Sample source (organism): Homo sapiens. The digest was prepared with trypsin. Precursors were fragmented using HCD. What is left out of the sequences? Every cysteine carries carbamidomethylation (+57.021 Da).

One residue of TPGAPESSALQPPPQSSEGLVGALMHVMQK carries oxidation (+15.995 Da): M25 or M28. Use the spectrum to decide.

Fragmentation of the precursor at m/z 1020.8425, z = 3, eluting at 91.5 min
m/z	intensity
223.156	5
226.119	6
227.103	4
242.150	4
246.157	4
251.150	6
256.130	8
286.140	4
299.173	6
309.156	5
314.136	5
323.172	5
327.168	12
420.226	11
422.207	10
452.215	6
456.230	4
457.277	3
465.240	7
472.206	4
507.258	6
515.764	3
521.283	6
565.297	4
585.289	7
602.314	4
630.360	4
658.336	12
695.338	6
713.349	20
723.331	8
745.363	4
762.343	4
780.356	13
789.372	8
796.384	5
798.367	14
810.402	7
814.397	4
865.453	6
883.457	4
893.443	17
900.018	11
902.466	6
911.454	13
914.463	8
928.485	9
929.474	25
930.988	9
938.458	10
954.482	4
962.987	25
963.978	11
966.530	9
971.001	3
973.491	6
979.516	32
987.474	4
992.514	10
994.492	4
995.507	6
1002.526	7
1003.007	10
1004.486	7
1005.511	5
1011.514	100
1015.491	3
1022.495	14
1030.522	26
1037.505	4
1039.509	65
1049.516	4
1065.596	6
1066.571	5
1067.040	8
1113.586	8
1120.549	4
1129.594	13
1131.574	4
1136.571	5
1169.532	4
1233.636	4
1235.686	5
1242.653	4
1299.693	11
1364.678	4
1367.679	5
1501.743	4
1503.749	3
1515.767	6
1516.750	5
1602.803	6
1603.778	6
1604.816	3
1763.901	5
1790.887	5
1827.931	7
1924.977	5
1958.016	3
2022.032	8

The ion evidence from y3 at 422.207, y4 at 521.283 and y5 at 658.336 matches a modified M28 and not a modification on M25. Position of the modification: M28. Written out: TPGAPESSALQPPPQSSEGLVGALMHVM[+15.9949]QK.

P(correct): 99%
Explained peaks: 422.207 -> y3 +M[+15.9949]QK; 521.283 -> y4 +V; 658.336 -> y5 +H; 789.372 -> y6 +M; 902.466 -> y7 +L; 973.491 -> y8 +A; 1030.522 -> y9 +G; 515.764 -> y9++; 1129.594 -> y10 +V; 565.297 -> y10++; 1299.693 -> y12 +GL; 1515.767 -> y14 +SE; 1602.803 -> y15 +S; 1827.931 -> y17 +PQ; 914.463 -> y17++; 1924.977 -> y18 +P; 962.987 -> y18++; 2022.032 -> y19 +P; 1011.514 -> y19++; 1367.679 -> y26++; 256.130 -> b3 +TPG; 327.168 -> b4 +A; 798.367 -> b9; 911.454 -> b10 +L; 1039.509 -> b11 +Q; 1136.571 -> b12 +P; 457.277 -> y4-CH4SO; 507.258 -> y9-NH3++; 1065.596 -> y10-CH4SO; 930.988 -> y18-CH4SO++; 954.482 -> y18-NH3++; 1958.016 -> y19-CH4SO; 979.516 -> y19-CH4SO++; 1003.007 -> y19-NH3++; 1067.040 -> y20-NH3++; 309.156 -> b4-H2O; 780.356 -> b9-H2O; 893.443 -> b10-H2O; 1022.495 -> b11-NH3; 299.173 -> a4; 883.457 -> a10; 226.119 -> QP internal; 227.103 -> PE internal; 242.150 -> LQ internal; 314.136 -> PES internal; 323.172 -> QPP internal; 420.226 -> QPPP internal; 452.215 -> PGAPE internal; 472.206 -> PESSA internal; 585.289 -> PESSAL internal